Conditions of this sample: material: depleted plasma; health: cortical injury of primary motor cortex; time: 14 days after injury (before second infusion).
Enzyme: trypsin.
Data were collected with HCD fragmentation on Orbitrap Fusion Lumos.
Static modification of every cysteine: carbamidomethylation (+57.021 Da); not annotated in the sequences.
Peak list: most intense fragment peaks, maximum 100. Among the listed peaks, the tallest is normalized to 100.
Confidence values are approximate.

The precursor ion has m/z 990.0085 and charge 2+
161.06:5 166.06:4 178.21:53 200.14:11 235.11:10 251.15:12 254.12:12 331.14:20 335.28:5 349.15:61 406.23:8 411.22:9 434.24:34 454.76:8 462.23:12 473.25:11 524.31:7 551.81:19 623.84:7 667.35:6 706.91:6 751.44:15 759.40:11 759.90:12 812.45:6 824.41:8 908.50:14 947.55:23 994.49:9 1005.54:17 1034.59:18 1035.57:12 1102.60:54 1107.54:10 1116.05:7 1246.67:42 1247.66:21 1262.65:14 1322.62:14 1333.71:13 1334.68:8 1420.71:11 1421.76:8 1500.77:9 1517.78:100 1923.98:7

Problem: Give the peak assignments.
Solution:
- b2+, 235.11
- b3-H2O+, 331.14
- b3+, 349.15
- y3+, 411.22
- a4+, 434.24
- b4+, 462.23
- y4+, 524.31
- y12++, 623.84
- y13++, 667.35
- y7+, 751.44
- y15++, 759.40
- y15++ isotope, 759.90
- y9+, 947.55
- y10+, 1034.59
- y12+, 1246.67
- y13+, 1333.71
- y15-NH3+, 1500.77
- y15+, 1517.78

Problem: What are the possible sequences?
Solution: FSNIPSSPDSPVGGIITYK
How sure: very strong, 99%

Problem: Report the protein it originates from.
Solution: Adhesion G protein-coupled receptor F5 (ADGRF5, F7GTW7), residues 726 to 744; it is shared, with other genes numbering 2.

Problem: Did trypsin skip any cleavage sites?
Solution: No site was missed.